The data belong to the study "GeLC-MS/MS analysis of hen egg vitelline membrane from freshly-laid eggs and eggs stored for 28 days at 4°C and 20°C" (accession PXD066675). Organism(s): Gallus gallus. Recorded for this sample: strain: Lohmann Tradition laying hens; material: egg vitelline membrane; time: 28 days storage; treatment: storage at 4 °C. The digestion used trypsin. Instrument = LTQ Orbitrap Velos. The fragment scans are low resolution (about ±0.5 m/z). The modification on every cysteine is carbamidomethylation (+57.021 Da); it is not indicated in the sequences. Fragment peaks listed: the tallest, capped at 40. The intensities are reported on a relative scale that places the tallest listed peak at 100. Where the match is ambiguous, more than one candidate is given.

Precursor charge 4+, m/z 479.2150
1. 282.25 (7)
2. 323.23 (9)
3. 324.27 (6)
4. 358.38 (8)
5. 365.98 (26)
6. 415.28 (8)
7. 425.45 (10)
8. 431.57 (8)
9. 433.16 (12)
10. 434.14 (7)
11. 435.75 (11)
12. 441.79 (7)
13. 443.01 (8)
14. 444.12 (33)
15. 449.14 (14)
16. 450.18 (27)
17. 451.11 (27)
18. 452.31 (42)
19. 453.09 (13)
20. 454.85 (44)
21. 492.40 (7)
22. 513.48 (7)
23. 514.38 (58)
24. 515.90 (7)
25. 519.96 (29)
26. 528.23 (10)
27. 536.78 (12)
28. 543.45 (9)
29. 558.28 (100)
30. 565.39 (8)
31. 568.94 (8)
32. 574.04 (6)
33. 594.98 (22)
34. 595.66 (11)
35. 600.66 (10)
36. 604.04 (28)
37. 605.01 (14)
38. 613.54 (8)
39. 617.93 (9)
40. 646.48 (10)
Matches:
* NQDQHGSFKM[Oxidation]CLNYR | 95%
Molecular formula: C79H120N26O26S2; Calculated monoisotopic mass: 1912.8309 Da; Intensity explained: 24%; Backbone bonds with an ion: 5 of 14; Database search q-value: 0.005; Source protein: VWFD domain-containing protein (MUC5ACL, A0A8V0ZTK4); Order not fixed by the main ion series: N1-Q2, D3-H5, S7-C11, N13-R15
Annotation:
- y_3, 452.31
- y_4, 565.39
- y_9^2+, 617.93
- y_10^2+, 646.48
- y_13^3+, 558.28